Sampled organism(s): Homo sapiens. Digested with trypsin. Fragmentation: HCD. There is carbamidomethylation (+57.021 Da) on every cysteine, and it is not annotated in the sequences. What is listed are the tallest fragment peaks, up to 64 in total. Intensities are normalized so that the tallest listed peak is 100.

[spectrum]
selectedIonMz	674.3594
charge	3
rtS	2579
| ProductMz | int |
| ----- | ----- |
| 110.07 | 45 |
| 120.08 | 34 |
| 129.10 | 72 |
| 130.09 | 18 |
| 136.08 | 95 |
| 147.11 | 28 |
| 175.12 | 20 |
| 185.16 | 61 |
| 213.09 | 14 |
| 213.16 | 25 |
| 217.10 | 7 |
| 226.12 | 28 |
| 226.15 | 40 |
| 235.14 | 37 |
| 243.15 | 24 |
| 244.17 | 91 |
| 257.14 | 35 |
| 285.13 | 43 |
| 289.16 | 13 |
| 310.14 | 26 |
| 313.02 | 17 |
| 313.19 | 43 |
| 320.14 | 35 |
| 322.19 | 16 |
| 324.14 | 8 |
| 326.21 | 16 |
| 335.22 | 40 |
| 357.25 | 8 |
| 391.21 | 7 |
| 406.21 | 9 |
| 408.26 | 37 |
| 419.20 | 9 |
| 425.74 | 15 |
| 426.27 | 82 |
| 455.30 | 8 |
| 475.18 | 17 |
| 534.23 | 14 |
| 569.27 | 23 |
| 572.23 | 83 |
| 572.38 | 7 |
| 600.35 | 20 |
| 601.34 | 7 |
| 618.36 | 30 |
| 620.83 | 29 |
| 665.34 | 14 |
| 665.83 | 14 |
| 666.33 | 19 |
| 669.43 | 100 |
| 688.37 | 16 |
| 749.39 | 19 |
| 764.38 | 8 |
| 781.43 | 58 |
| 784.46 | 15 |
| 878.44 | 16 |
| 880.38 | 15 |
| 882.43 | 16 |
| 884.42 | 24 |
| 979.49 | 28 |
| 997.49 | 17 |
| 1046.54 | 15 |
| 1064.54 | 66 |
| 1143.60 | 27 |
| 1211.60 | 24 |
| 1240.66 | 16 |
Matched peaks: 147.11 [y1], 244.17 [y2], 357.25 [y3], 572.38 [y5], 669.43 [y6], 335.22 [y6^2], 784.46 [y7], 1046.54 [y9], 1143.60 [y10], 1240.66 [y11], 620.83 [y11^2], 213.16 [b2], 455.30 [b4], 618.36 [b5], 781.43 [b6], 129.10 [y1-H2O], 130.09 [y1-NH3], 226.15 [y2-H2O], 326.21 [y6-H2O^2], 600.35 [b5-H2O], 185.16 [a2], 213.09 [PD internal], 243.15 [NK internal], 310.14 [PPD internal], 313.19 [PSK internal], 406.21 [NKY internal], 426.27 [PSKI internal], 475.18 [PDFD internal], 569.27 [NKYY internal], 572.23 [PPDFD internal], 120.08 [immonium F], 136.08 [immonium Y]
Best hit: VLNKYYPPDFDPSKIPK [firm]
Elemental formula: C97H145N21O26; Share of listed intensity explained: 63%; Bonds covered: 12 of 16; Protein match: Splicing factor YJU2 (YJU2, Q9BW85); Protein positions: 6-22; Species: Homo sapiens; Order not shown by the fragments: V1-L2, N3-K4, D9-F10, S13-K14